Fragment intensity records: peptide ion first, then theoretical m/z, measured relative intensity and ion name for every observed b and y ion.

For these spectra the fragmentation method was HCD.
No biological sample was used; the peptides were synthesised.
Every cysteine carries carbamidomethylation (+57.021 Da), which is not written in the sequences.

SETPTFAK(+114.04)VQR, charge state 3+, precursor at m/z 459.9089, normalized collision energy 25
1) 581.322; 100 y9^2+
2) 530.799; 96 y8^2+
3) 217.082; 62 b2
4) 402.246; 31 y3
5) 715.421; 21 y5
6) 862.489; 18 y6
7) 303.178; 17 y2
8) 318.130; 16 b3
9) 644.384; 16 y4
10) 963.537; 15 y7
11) 175.119; 14 y1
12) 358.214; 14 y5^2+
13) 431.748; 11 y6^2+
14) 482.272; 11 y7^2+
15) 322.696; 10 y4^2+

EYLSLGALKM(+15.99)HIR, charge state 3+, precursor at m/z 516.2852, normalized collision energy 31
1) 571.329; 100 y10^2+
2) 471.271; 56 y8^2+
3) 627.871; 46 y11^2+
4) 527.813; 35 y9^2+
5) 175.119; 9 y1
6) 293.113; 7 b2
7) 407.242; 7 y6^2+
8) 700.392; 7 y5
9) 425.262; 6 y3
10) 442.760; 6 y7^2+
11) 941.535; 5 y8
12) 709.403; 4 y12^2+
13) 813.476; 4 y6
14) 288.203; 3 y2
15) 350.700; 3 y5^2+
16) 884.513; 2 y7

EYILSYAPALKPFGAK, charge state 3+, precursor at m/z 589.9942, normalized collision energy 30
1) 464.784; 100 y9^2+
2) 625.351; 89 y12^2+
3) 928.561; 86 y9
4) 681.893; 47 y13^2+
5) 500.303; 40 y10^2+
6) 293.113; 34 b2
7) 581.835; 28 y11^2+
8) 519.293; 23 y5
9) 999.599; 15 y10
10) 738.435; 13 y14^2+
11) 647.388; 12 y6
12) 147.113; 11 y1
13) 406.197; 10 b3
14) 760.472; 9 y7
15) 831.509; 9 y8
16) 1249.694; 6 y12
17) 275.171; 2 y3
18) 416.258; 2 y8^2+
19) 1162.662; 2 y11

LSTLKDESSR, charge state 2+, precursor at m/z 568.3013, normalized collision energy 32
1) 511.759; 100 y9^2+
2) 721.348; 90 y6
3) 593.253; 87 y5
4) 468.243; 69 y8^2+
5) 834.432; 34 y7
6) 478.226; 31 y4
7) 935.479; 25 y8
8) 361.177; 22 y6^2+
9) 417.719; 19 y7^2+
10) 302.171; 15 b3
11) 201.123; 14 b2
12) 349.183; 13 y3
13) 1022.511; 12 y9
14) 175.119; 7 y1
15) 658.377; 6 b6
16) 415.255; 4 b4
17) 787.420; 3 b7
18) 262.151; 2 y2
19) 543.350; 1 b5

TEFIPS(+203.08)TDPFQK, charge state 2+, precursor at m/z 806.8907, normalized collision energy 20
1) 1122.531; 100 y8
2) 378.166; 58 b3
3) 491.250; 50 b4
4) 231.098; 12 b2
5) 561.769; 11 y8^2+
6) 519.293; 6 y4
7) 1235.615; 6 y9
8) 1382.684; 4 y10
9) 618.311; 3 y9^2+
10) 691.846; 3 y10^2+
11) 1025.479; 2 y7

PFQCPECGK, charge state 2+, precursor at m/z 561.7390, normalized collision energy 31
1) 590.260; 100 y5
2) 750.291; 75 y6
3) 1025.418; 62 y8
4) 878.349; 61 y7
5) 245.128; 60 b2
6) 373.187; 37 b3
7) 364.165; 30 y3
8) 533.218; 20 b4
9) 147.113; 19 y1
10) 513.213; 14 y8^2+
11) 204.134; 13 y2
12) 439.678; 9 y7^2+
13) 493.208; 8 y4
14) 759.313; 8 b6
15) 295.634; 5 y5^2+
16) 375.649; 3 y6^2+